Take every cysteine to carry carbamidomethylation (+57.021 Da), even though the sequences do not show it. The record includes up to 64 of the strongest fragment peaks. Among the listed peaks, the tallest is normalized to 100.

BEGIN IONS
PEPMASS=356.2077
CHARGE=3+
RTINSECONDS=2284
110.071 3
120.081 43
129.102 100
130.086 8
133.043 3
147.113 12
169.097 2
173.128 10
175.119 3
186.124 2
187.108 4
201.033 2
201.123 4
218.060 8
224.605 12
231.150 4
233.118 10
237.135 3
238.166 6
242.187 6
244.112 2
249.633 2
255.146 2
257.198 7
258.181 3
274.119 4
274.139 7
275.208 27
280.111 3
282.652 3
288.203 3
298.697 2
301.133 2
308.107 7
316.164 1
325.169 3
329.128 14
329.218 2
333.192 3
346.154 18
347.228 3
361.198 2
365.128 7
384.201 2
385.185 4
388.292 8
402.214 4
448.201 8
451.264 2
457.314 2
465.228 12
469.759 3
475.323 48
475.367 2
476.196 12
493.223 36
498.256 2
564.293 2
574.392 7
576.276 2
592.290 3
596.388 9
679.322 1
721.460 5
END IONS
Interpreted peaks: 129.102: y1-H2O | 475.323: y4 | 120.081: immonium F | 493.223: b4 | 275.208: y2 | 346.154: b3 | 329.128: b3-NH3 | 465.228: a4 | 147.113: y1 | 476.196: b4-NH3 | 173.128: internal SL-CO | 218.060: internal GC | 130.086: y1-NH3 | 388.292: y3 | 365.128: internal GCF | 574.392: y5 | 308.107: internal CF | 257.198: y2-H2O | 238.166: y4²⁺ | 242.187: internal LK | 721.460: y6 | 187.108: internal VS | 201.123: internal SL | 280.111: internal CF-CO | 469.759: y8²⁺ | 592.290: b5 | 258.181: y2-NH3 | 133.043: immonium C(cam) | 564.293: a5 | 186.124: b2 | 169.097: b2-NH3 | 329.218: internal SLK | 457.314: y4-H2O | 679.322: b6
Candidate: KGCFVSLKK, 99%
PTMs: only the fixed ones
Elemental formula: C48H83N13O12S
Theoretical neutral mass: 1065.6005 Da
Mass error: +0.7 ppm
Backbone bonds with an ion: 8 of 8
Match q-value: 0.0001
Residues whose order the peaks leave open: none

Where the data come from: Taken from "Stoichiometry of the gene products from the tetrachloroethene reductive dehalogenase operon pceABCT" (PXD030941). The analysed material came from Dehalobacter restrictus. For digestion, trypsin was used. Mass spectrometer: Orbitrap Exploris 480. Fragmentation method: HCD.